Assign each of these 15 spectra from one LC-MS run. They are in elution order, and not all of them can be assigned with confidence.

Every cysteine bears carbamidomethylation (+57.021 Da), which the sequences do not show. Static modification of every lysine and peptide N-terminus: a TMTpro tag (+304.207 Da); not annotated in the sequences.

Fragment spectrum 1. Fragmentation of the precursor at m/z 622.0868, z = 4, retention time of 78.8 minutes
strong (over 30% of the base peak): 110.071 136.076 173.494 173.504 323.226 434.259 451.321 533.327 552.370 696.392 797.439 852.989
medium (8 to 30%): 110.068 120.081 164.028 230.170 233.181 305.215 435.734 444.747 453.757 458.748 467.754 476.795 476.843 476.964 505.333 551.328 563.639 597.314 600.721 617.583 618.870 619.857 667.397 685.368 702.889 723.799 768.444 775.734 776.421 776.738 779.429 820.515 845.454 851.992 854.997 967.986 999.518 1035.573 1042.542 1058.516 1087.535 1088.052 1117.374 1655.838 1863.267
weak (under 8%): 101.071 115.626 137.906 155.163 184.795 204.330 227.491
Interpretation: unassigned

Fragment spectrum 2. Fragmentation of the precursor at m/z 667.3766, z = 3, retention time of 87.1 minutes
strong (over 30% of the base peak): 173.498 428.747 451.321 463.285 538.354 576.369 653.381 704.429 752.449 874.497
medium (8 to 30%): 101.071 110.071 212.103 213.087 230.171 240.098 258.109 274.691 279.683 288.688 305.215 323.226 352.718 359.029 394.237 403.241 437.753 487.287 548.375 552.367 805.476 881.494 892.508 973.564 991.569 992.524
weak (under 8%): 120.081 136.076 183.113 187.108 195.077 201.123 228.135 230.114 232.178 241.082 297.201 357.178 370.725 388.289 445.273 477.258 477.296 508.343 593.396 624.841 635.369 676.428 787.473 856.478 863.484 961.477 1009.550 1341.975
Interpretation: DTLDFLVSEQPK
Estimated probability: 65%
Explained peaks:
m/z 451.321: y1
m/z 874.497: y5-H2O
m/z 437.753: y5-H2O 2+
m/z 892.508: y5
m/z 394.237: y4-H2O 2+
m/z 805.476: y4
m/z 305.215: cleaved tag
m/z 101.071: Q immonium
m/z 991.569: y6
m/z 403.241: y4 2+
m/z 973.564: y6-H2O
m/z 487.287: y6-H2O 2+
m/z 274.691: y2 2+
m/z 548.375: y2
m/z 1009.550: b6
m/z 676.428: y3
m/z 120.081: F immonium

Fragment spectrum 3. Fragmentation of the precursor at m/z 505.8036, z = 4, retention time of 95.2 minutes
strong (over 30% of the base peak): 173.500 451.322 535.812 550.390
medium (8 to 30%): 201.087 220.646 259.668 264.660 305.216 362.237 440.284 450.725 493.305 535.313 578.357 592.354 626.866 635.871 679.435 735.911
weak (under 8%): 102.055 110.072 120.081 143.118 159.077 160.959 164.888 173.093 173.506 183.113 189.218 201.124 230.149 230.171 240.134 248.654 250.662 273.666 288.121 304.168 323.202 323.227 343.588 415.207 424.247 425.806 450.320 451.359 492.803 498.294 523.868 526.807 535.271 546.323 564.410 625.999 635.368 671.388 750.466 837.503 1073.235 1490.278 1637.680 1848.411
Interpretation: unidentified

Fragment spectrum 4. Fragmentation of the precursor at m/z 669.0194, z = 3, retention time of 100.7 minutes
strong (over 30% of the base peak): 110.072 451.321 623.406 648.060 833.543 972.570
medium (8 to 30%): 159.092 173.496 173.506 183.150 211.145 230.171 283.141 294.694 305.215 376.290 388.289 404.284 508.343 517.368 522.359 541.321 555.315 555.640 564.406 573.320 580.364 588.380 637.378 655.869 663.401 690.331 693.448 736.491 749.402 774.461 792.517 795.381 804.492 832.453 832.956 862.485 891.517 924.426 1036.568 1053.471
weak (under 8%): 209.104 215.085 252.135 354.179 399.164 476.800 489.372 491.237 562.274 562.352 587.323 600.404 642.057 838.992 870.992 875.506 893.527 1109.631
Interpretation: unknown

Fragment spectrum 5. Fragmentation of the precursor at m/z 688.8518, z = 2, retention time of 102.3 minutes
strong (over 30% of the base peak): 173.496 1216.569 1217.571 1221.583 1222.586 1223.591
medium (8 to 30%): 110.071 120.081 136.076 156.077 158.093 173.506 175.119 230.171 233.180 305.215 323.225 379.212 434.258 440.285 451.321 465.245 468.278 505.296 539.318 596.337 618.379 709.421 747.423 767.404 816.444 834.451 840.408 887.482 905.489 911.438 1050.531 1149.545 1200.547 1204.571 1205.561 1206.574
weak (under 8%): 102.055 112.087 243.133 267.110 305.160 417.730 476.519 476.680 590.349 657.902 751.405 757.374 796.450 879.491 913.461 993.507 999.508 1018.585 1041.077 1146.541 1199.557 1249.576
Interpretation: YAGEICGFR
Estimated probability: 35%
Explained peaks:
m/z 175.119: y1
m/z 440.285: a1
m/z 305.215: cleaved tag
m/z 596.337: b3
m/z 120.081: F immonium
m/z 468.278: b1
m/z 539.318: b2
m/z 158.093: y1-NH3
m/z 379.212: y3
m/z 136.076: Y immonium
m/z 305.160: y2-NH3
m/z 102.055: E immonium
m/z 112.087: R-NH3 immonium

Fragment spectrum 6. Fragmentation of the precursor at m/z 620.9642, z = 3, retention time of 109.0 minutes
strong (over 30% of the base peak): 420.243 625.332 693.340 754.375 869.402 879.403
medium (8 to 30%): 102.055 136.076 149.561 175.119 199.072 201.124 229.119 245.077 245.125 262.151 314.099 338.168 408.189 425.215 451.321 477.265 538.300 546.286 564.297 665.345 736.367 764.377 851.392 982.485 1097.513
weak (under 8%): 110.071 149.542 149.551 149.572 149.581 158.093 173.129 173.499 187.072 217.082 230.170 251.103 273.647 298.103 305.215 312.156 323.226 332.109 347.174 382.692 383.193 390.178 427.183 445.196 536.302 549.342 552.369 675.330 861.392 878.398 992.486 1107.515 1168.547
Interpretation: none found

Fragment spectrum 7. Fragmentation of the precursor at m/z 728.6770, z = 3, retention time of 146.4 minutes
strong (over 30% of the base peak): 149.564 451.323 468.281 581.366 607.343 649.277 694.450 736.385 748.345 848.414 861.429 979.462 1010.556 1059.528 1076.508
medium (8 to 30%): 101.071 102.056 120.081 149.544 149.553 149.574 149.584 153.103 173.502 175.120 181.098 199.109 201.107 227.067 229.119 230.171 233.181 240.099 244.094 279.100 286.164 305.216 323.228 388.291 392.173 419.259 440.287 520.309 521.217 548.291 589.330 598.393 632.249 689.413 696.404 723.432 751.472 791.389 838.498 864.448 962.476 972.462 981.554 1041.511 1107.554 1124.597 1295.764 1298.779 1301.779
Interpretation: not identified
Seems to contain ions of: YLIGSGDNPTIVQEGCR/3 at m/z 728.37, with y1 175.120, y3 392.173, y4 521.217, b2 581.366, y5 649.277, b3 694.450, y6 748.345, b4 751.472, b5 838.498, y7 861.429, y8 962.476, y9 1059.528, b8 1124.597

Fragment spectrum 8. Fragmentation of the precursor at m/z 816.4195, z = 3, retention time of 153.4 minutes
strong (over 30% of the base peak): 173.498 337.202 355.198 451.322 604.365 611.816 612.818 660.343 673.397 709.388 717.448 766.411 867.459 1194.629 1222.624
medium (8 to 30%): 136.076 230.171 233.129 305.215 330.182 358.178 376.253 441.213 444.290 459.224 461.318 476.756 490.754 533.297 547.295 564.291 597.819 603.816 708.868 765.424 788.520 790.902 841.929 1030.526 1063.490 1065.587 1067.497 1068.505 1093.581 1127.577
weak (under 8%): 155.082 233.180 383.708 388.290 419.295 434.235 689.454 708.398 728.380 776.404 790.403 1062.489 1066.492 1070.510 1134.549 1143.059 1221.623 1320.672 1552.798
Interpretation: no peptide assigned

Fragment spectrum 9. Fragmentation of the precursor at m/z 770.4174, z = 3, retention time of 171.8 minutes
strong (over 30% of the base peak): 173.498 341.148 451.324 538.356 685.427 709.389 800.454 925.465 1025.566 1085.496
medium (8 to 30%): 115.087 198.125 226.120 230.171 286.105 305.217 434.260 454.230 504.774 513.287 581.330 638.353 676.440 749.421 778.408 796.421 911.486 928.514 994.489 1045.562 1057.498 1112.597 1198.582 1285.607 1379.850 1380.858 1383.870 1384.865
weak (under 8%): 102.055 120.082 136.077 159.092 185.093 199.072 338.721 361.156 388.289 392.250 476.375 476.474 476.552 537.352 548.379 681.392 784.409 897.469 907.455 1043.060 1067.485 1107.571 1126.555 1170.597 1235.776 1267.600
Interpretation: no peptide assigned
Seems to contain ions of: EFGASECISPQDFSK/3 at m/z 770.72, with b4 709.389, b5 796.421, y6 1025.566, b7 1085.496, y7 1112.597, b9 1285.607

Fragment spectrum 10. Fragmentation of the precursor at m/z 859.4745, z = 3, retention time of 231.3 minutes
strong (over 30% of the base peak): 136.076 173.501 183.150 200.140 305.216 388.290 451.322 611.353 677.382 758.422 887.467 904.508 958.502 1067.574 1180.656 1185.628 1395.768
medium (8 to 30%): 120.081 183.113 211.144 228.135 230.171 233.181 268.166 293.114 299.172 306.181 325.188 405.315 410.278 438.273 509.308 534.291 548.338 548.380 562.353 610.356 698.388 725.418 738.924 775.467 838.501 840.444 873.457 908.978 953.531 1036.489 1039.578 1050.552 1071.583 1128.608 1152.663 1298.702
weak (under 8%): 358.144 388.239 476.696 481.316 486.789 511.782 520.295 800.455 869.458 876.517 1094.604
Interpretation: unidentified

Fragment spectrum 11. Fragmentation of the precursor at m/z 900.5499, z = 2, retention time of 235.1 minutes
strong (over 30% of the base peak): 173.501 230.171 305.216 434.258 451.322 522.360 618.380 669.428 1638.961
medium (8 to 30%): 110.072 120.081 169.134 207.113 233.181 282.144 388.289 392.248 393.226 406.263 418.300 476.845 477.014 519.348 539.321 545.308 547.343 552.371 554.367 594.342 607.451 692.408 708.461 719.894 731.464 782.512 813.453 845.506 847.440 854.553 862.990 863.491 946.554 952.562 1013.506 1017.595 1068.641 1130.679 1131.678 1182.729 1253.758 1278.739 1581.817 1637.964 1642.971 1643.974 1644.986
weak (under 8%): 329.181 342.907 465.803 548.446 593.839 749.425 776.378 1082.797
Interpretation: ELALNTALFAK picked at isotope +1
Estimated probability: 90%
Explained peaks:
m/z 451.322: y1
m/z 618.380: b3
m/z 434.258: b1
m/z 522.360: y2
m/z 669.428: y3
m/z 305.216: cleaved tag
m/z 731.464: b4
m/z 1017.595: b7
m/z 547.343: b2
m/z 1131.678: b8 isotope
m/z 782.512: y4
m/z 946.554: b6
m/z 845.506: b5
m/z 1130.679: b8
m/z 1068.641: y7
m/z 519.348: a2
m/z 406.263: a1
m/z 120.081: F immonium
m/z 329.181: internal LNT

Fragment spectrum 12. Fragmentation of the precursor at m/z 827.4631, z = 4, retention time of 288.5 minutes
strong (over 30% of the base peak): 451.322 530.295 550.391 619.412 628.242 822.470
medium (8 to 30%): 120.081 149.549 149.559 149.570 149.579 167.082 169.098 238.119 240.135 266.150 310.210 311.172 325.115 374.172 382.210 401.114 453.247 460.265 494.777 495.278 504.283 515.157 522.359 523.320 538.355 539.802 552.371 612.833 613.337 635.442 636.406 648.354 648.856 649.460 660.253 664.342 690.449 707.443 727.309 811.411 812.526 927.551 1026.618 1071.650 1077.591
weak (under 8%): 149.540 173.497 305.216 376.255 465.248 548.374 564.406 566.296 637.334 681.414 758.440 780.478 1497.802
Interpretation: no reliable match
Seems to contain ions of: AFLADPSAFAAAAPAAAATTAAPAAAAAPAK/4 at m/z 826.96, with y1 451.322, y2 522.359, b2 523.320, y3 619.412, b3 636.406, y4 690.449, b4 707.443, b5 822.470, y9 1071.650, b8 1077.591

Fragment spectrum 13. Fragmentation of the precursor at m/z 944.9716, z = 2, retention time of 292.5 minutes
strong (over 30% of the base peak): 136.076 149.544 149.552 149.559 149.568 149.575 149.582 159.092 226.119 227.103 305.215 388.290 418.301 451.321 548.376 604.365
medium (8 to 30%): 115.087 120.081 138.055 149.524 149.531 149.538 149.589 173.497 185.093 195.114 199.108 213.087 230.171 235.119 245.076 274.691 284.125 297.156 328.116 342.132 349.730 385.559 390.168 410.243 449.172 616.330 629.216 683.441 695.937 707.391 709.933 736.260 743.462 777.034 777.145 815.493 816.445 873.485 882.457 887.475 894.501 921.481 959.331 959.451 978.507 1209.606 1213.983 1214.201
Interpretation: no confident match

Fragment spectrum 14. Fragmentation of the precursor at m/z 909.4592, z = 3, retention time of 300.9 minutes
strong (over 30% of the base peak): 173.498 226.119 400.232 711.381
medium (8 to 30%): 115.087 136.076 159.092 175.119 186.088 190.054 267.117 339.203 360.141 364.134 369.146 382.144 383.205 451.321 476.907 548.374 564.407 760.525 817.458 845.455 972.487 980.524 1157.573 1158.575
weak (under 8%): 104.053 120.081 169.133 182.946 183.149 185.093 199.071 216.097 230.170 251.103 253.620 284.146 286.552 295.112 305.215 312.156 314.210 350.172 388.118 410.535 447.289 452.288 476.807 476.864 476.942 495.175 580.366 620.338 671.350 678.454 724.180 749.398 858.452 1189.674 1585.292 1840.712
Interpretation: none found

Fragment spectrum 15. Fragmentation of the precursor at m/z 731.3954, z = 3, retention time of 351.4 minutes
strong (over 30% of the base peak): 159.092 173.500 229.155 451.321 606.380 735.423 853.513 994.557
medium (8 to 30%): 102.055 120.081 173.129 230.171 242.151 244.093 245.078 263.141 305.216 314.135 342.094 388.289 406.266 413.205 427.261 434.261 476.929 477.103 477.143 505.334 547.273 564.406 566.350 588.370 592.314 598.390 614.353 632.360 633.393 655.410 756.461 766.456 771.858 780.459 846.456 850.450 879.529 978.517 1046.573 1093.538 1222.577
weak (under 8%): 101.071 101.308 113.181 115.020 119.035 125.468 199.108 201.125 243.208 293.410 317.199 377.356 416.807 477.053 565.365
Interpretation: unassigned
Seems to contain ions of: SIQFVDWCPTGFK/3 at m/z 731.73, with y1 451.321, b2 505.334, y2 598.390, b3 633.393, y3 655.410, y4 756.461, b4 780.459, y5 853.513, b5 879.529, b6 994.557

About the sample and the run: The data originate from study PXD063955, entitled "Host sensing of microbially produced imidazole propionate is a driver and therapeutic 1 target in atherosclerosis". The sample analysed here came from Mus musculus. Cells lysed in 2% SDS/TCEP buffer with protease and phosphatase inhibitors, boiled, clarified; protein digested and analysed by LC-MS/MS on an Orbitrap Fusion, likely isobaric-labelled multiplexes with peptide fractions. Enzyme: trypsin. Measured on Orbitrap Fusion (HCD).